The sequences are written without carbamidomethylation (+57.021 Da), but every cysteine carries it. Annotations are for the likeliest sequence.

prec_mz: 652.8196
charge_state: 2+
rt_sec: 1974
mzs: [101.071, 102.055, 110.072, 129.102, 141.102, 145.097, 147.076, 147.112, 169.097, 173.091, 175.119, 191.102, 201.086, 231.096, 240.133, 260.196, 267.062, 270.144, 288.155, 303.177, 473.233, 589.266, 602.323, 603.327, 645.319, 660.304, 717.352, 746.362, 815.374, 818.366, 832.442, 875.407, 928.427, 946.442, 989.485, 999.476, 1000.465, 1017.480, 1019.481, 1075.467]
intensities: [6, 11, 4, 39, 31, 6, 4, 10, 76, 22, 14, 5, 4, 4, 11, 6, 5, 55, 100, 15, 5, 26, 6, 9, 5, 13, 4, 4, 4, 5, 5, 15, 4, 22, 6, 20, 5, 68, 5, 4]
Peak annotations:
191.102 → y2 +AT
288.155 → y3 +P
473.233 → b5
645.319 → b7 +TA
746.362 → b8 +T
875.407 → b9 +E
946.442 → b10 +A
1017.480 → b11 +A
102.055 → y1-H2O
173.091 → y2-H2O
270.144 → y3-H2O
169.097 → b2-NH3
928.427 → b10-H2O
999.476 → b11-H2O
989.485 → a11
201.086 → int EA
231.096 → int TE
240.133 → int AAP
Putative IDs:
1. KGEGTTATEAAPAT (confidence 0.99)
Calculated mass: 1303.6256 Da; Error: -0.7 ppm; Explained intensity: 66%; Cleavages seen: 7 of 13; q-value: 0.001; Neutral mass: 1303.625 Da; Cleavage: one end was not made by the enzyme; Residues the ladder does not order: K1-T5, T6-A7, A13-T14

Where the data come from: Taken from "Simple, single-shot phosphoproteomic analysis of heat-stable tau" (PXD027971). The study's record names Macaca mulatta and Rattus norvegicus. Recorded for this sample: material: dorsolateral prefrontal cortex; time: 15.5 years of age; age group: young; extract: heat-stable fraction, total lysate (unenriched). Proteolysis: trypsin. Recorded on Q Exactive.